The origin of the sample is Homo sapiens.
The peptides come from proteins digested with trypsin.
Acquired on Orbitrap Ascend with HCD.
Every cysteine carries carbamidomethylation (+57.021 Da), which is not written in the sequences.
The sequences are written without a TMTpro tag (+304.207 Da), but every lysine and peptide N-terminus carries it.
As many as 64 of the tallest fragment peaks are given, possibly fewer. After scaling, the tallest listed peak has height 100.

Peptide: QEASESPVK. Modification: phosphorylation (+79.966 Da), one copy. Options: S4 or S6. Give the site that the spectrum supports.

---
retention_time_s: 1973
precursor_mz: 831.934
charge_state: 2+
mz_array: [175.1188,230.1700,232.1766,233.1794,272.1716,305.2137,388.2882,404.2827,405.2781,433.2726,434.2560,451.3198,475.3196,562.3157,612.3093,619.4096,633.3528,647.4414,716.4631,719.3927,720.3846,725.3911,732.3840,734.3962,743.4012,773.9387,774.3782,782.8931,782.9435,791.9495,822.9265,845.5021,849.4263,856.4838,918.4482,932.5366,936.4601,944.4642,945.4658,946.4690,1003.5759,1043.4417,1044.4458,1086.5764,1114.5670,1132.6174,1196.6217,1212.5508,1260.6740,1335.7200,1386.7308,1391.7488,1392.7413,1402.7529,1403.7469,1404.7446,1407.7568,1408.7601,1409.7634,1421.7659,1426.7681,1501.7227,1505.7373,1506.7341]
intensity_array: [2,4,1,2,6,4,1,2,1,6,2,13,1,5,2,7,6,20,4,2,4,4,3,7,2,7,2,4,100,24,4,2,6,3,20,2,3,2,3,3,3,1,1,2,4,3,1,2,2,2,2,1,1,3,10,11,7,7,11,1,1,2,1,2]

The modification resides on S6; written in full, QEASES[Phospho]PVK. A modification at S6 accounts for b4 at 720.3846 and b5 at 849.4263, whereas one at S4 does not.

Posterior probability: 99%
Fragment matches: y1 at 451.32 | y3 at 647.44 | b1 at 433.27 | b2 at 562.32 | b3 at 633.35 | b4 at 720.38 | b5 at 849.43 | b8 at 1212.55 | y4-H3PO4 at 716.46 | y5-H3PO4 at 845.50 | y6-H3PO4 at 932.54 | y7-H3PO4 at 1003.58 | y8-H3PO4 at 1132.62 | b6-H3PO4 at 918.45 | b8-H3PO4 at 1114.57 | a1 at 405.28 | prec-H3PO4^2 at 782.94 | prec-H2O^2 at 822.93 | whole tag at 305.21